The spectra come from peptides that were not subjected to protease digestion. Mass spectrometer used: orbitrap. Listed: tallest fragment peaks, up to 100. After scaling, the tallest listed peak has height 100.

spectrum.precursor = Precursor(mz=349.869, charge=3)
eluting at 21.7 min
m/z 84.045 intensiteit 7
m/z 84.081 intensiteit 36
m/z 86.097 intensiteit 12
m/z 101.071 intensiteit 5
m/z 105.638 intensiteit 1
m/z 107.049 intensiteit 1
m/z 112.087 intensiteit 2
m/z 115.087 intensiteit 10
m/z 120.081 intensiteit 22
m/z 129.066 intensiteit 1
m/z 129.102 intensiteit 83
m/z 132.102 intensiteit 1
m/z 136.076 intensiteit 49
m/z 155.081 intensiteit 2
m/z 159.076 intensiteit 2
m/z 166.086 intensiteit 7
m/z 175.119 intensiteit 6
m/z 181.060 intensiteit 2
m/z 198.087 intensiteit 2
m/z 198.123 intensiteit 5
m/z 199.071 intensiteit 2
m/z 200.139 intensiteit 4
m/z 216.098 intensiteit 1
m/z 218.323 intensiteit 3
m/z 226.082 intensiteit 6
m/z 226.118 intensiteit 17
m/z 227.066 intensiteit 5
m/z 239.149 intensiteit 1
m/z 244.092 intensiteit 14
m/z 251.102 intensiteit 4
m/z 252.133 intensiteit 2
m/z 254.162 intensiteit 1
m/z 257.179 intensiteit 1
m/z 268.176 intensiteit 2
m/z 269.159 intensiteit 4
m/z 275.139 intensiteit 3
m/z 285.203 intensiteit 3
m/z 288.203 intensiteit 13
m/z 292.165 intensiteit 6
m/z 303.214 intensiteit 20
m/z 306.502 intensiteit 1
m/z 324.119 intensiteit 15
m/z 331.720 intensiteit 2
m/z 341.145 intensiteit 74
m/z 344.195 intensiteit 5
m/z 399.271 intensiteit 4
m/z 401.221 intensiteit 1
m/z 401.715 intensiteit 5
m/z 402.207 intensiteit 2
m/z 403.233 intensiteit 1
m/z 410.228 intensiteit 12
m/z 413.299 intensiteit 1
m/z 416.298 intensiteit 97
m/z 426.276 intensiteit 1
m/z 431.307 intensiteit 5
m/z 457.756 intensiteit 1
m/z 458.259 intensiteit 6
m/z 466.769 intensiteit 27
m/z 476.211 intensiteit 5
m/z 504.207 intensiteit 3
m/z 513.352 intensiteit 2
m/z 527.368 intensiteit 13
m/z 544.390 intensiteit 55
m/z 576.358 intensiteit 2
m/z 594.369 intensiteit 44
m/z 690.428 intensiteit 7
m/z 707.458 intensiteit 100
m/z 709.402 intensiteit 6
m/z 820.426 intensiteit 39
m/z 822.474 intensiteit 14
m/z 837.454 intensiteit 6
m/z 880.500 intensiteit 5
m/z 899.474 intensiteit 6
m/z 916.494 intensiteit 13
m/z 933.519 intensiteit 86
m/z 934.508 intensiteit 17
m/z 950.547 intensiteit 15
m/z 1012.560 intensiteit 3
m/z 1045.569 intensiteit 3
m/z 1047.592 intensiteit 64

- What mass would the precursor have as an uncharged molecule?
  Neutral mass = 3 × (m/z − 1.00728) = 1046.585 Da.

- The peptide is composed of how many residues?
  Length: 8 residues.

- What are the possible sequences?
  - PQDYKKRL (99%)

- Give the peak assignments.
  707.458: y5
416.298: y3
933.519: y7-NH3
341.145: b3
1047.592: precursor
544.390: y4
136.076: imm Y
84.081: imm K-NH3
466.769: y7-H2O 2+
226.118: b2
324.119: b3-NH3
950.547: y7
822.474: y6
244.092: internal QD
288.203: y2
916.494: b7
527.368: y4-NH3
86.097: imm L/I
690.428: y5-NH3
84.045: imm Q-NH3
292.165: internal YK
899.474: b7-NH3
198.123: a2
344.195: precursor-NH3 3+
476.211: a4
101.071: imm Q
399.271: y3-NH3
200.139: y3-NH3 2+
504.207: b4
285.203: internal KR
576.358: internal YKKR
112.087: imm R-NH3
132.102: y1
216.098: internal QD-CO
413.299: internal KKR
403.233: y6-NH3 2+

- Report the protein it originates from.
  Catenin beta-1 (CTNNB1, P35222), residues 667 to 674.

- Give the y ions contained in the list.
  y1, y2, y3, y4, y5, y6 and y7.